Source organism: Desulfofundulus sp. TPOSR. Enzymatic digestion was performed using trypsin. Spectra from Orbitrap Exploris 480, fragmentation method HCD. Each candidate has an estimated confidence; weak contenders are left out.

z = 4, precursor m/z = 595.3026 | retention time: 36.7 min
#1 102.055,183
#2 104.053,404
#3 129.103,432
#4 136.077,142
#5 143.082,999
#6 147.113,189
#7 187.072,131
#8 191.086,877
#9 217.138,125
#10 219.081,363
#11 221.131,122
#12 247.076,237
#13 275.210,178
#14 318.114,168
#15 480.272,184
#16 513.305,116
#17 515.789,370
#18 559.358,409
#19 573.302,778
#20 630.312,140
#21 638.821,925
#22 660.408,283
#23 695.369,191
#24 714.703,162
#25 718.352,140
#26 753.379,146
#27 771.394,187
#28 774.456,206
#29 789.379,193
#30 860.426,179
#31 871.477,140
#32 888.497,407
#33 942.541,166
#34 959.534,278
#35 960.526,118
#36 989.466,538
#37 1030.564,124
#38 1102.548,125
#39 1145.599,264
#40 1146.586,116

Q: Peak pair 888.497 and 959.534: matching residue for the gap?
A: The distance between the peaks is 71.037, which fits the residue mass of alanine (A), 71.037.

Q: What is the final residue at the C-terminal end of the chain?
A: Lysine, symbol K.

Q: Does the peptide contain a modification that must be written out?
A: Modifications to report: none.

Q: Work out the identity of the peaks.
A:
  143.082 int(AA)
  638.821 y(13)^2
  191.086 a(2)
  573.302 y(12)^2
  989.466 b(9)
  129.103 y(1)-H2O
  559.358 y(6)
  888.497 y(9)
  104.053 imm M
  515.789 y(11)^2
  219.081 b(2)
  660.408 y(7)
  959.534 y(10)
  1145.599 y(12)
  247.076 int(MD)
  774.456 y(8)
  789.379 b(7)
  695.369 y(14)^2
  147.113 y(1)
  480.272 y(10)^2
  102.055 imm E
  860.426 b(8)
  275.210 y(2)
  318.114 int(MDA)
  630.312 y(13)-NH3^2
  871.477 y(9)-NH3
  718.352 b(6)
  187.072 int(DA)
  1102.548 b(10)
  1030.564 y(11)

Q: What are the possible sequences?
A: SMEEKLAAEIMDAANNTGGAVKK
Probability: 99%

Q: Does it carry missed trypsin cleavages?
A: 2: after K5 and K22.